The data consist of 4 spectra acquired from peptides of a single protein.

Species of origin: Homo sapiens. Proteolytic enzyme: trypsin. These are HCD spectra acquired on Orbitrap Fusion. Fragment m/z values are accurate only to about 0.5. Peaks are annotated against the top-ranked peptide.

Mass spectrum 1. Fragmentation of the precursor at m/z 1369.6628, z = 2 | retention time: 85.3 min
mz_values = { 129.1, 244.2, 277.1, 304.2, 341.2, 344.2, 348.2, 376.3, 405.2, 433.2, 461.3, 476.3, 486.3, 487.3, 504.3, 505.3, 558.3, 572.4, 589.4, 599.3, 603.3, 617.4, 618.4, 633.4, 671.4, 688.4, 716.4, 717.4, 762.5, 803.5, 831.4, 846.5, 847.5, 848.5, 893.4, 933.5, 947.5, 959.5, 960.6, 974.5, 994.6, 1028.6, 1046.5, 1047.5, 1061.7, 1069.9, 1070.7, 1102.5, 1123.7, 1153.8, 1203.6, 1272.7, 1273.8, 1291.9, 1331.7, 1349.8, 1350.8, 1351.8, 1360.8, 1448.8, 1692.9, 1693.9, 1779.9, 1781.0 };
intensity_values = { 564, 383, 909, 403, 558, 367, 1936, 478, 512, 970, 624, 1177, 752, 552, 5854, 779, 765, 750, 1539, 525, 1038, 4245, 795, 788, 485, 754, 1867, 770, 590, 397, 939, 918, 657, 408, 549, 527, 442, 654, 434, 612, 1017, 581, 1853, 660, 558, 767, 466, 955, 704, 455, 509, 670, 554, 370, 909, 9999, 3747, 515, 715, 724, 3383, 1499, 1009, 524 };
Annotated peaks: 304.2 = b3, 376.3 = y3, 405.2 = a4, 433.2 = b4, 476.3 = a5, 504.3 = b5 or y4, 589.4 = a6, 599.3 = b6-H2O, 617.4 = b6, 618.4 = b6+i, 633.4 = y5, 688.4 = a7, 716.4 = b7, 717.4 = b7+i, 762.5 = y6, 803.5 = a8, 831.4 = b8, 893.4 = y7, 959.5 = b9, 960.6 = b9+i, 994.6 = y8, 1028.6 = b10-H2O, 1046.5 = b10, 1047.5 = b10+i, 1061.7 = y18²⁺, 1123.7 = y9, 1153.8 = y20²⁺, 1272.7 = b12-H2O, 1291.9 = y22²⁺, 1331.7 = y11-H2O, 1349.8 = y11, 1350.8 = y11+i, 1360.8 = precursor-H2O²⁺, 1448.8 = y12, 1692.9 = y14, 1693.9 = y14+i, 1779.9 = y15, 1781.0 = y15+i
Best match: GVFEAIVDQSPFVPEETMEEQKTK [98%]

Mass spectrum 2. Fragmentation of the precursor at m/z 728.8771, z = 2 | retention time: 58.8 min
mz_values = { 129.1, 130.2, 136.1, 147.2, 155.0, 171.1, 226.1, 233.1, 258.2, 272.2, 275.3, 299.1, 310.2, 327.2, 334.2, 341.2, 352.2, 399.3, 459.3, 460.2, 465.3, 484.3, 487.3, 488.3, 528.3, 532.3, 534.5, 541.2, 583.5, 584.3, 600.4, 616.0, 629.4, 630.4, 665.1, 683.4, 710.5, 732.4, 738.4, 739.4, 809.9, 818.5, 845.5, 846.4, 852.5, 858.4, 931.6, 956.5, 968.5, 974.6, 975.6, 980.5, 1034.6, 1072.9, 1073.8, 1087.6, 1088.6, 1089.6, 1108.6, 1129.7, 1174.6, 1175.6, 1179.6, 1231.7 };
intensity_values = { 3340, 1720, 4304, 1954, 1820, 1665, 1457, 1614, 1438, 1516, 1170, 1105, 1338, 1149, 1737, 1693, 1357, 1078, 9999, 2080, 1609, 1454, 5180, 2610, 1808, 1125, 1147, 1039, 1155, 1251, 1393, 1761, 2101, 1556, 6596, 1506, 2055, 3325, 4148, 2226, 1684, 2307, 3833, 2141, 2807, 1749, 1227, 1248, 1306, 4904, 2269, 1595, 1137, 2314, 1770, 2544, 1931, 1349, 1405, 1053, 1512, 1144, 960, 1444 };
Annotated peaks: 129.1 = b2, 147.2 = y1, 226.1 = b3, 258.2 = y2-NH3, 275.3 = y2, 352.2 = b5-H2O, 459.3 = y4, 460.2 = y4+i, 465.3 = b6-H2O, 629.4 = y6, 665.1 = y13²⁺, 732.4 = y7, 845.5 = y8, 846.4 = y8+i, 956.5 = y9-H2O, 974.6 = y9, 975.6 = y9+i, 980.5 = b11-H2O, 1087.6 = y10, 1088.6 = y10+i, 1174.6 = y11, 1175.6 = y11+i, 1231.7 = y12
Best match: AGPGSLELCGLPSQK [99%]

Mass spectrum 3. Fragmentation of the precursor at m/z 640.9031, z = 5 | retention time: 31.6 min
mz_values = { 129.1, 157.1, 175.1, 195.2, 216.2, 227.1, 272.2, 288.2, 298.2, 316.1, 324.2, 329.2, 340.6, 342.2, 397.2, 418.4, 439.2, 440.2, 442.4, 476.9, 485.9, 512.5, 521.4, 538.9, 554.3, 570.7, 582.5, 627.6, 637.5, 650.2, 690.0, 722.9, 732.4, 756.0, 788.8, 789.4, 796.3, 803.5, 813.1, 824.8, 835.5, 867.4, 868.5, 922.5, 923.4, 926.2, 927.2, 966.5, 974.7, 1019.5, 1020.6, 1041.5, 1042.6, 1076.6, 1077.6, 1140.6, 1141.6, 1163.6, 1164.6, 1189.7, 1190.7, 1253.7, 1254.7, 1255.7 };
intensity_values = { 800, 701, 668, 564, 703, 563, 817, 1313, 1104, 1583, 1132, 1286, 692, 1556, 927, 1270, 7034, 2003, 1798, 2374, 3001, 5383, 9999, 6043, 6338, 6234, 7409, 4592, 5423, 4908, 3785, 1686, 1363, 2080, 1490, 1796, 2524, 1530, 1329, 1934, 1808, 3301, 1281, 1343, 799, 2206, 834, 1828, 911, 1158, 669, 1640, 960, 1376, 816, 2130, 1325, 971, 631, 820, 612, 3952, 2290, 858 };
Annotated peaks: 157.1 = y1-H2O, 175.1 = y1, 272.2 = y2, 329.2 = y3, 418.4 = y8²⁺, 439.2 = y4-H2O, 440.2 = y4-H2O+i, 442.4 = b7²⁺, 485.9 = b8²⁺, 521.4 = b9²⁺, 538.9 = y11²⁺, 554.3 = y5, 570.7 = b10²⁺, 582.5 = y12²⁺, 627.6 = b11²⁺, 650.2 = y19³⁺, 690.0 = y14²⁺, 813.1 = y16²⁺, 835.5 = y8, 922.5 = y9, 923.4 = y9+i, 926.2 = y18²⁺, 974.7 = y19²⁺, 1019.5 = y10 or b18²⁺, 1041.5 = b9, 1042.6 = b9+i, 1076.6 = y11, 1077.6 = y11+i, 1140.6 = b10, 1141.6 = b10+i, 1163.6 = y12, 1164.6 = y12+i, 1253.7 = b11, 1254.7 = b11+i
Best match: AHREM[+15.9949]LESAVLPPEDMSQSGPSGSHPQGPR [99%]

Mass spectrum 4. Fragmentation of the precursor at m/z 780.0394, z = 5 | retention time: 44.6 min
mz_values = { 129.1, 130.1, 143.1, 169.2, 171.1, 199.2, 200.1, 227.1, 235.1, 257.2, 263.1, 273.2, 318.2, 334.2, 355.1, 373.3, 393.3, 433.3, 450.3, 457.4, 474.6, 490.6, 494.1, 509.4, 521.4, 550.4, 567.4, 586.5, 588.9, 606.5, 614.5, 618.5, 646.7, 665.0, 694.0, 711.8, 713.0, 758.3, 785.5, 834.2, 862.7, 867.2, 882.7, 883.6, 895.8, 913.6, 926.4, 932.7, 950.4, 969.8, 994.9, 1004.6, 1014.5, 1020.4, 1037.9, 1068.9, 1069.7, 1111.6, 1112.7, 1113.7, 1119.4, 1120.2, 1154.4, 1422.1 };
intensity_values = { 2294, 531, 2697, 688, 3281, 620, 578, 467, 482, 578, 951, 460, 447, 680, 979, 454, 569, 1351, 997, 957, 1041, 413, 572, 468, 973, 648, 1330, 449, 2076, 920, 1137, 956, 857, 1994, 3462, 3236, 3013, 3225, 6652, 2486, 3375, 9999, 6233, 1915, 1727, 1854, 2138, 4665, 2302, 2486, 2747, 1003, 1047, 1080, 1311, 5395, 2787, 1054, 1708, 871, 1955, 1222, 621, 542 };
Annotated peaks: 143.1 = a2, 171.1 = b2, 318.2 = b3, 355.1 = y3-H2O, 373.3 = y3, 393.3 = y7²⁺, 433.3 = b4, 457.4 = y8²⁺ or y4-NH3, 521.4 = y9²⁺, 606.5 = y11²⁺, 711.8 = y13²⁺ or b20³⁺, 713.0 = y21³⁺, 785.5 = y7, 834.2 = y16²⁺, 882.7 = y17²⁺, 913.6 = y8, 926.4 = y18²⁺, 969.8 = y19²⁺, 994.9 = y29³⁺, 1014.5 = b19-H2O²⁺, 1020.4 = y20²⁺, 1068.9 = y21²⁺, 1112.7 = y10, 1113.7 = y10+i, 1119.4 = y22²⁺, 1422.1 = y13
Best match: VAFDPEQKPLHGVLKTPTSSPASSPLVAKKPLTTTPR [99%]

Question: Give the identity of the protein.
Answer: Ribosomal RNA processing protein 1 homolog B (RRP1B, Q14684).

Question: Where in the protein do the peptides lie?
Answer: GVFEAIVDQSPFVPEETMEEQKTK (215-238), AHREMLESAVLPPEDMSQSGPSGSHPQGPR (482-511), AGPGSLELCGLPSQK (575-589), VAFDPEQKPLHGVLKTPTSSPASSPLVAKKPLTTTPR (713-749).

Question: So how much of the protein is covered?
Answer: 106 of its 758 residues (14%).